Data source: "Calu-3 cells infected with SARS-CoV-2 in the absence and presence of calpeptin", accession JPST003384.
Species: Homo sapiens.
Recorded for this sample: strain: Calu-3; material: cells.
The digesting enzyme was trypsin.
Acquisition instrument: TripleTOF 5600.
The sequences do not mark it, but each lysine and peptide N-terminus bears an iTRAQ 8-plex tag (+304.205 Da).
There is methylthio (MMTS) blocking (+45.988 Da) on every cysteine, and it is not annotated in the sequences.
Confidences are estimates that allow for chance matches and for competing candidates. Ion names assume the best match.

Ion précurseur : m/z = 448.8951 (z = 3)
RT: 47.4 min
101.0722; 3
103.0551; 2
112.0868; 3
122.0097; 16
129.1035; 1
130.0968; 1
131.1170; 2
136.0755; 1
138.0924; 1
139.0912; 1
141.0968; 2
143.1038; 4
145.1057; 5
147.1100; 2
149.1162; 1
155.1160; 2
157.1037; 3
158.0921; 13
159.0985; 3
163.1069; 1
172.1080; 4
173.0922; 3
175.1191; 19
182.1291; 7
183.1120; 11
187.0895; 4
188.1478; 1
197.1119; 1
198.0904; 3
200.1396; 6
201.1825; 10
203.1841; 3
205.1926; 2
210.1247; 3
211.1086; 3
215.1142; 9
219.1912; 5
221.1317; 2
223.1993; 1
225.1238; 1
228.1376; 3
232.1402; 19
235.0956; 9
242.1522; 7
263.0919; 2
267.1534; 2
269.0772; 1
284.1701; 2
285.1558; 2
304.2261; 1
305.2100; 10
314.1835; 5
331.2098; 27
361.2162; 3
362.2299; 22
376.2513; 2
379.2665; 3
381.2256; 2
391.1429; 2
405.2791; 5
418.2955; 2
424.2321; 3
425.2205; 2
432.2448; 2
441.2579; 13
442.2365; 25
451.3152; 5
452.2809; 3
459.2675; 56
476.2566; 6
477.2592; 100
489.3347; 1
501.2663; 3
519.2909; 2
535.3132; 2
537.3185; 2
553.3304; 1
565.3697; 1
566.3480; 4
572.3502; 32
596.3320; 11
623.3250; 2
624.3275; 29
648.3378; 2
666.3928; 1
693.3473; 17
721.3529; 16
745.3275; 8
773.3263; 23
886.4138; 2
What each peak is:
- 101.07: immonium Q
- 112.09: immonium R-NH3
- 158.09: y1-NH3+
- 175.12: y1+
- 215.11: y2-NH3+
- 232.14: y2+
- 242.15: internal IQ
- 285.16: internal QVG
- 305.21: intact tag
- 314.18: y3-NH3+
- 331.21: y3+
- 362.23: b1+
- 441.26: y4-H2O+
- 442.24: y4-NH3+
- 459.27: y4+
- 477.26: b2+
- 572.35: y5+
- 596.33: a3+
- 624.33: b3+
- 721.35: y6+
- 745.33: a4+
- 773.33: b4+
- 886.41: b5+
Peptide candidates:
1) GDFCIQVGR | near certain
PTMs: only the fixed ones | Chemical formula: C50[13C]7H93N16[15N]O16S2 | Theoretical neutral mass: 1343.6633 Da | Explained intensity: 67% | Bonds covered: 8 of 8 | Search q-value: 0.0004 | Neutral mass: 1343.663 Da | Residues the ladder does not order: none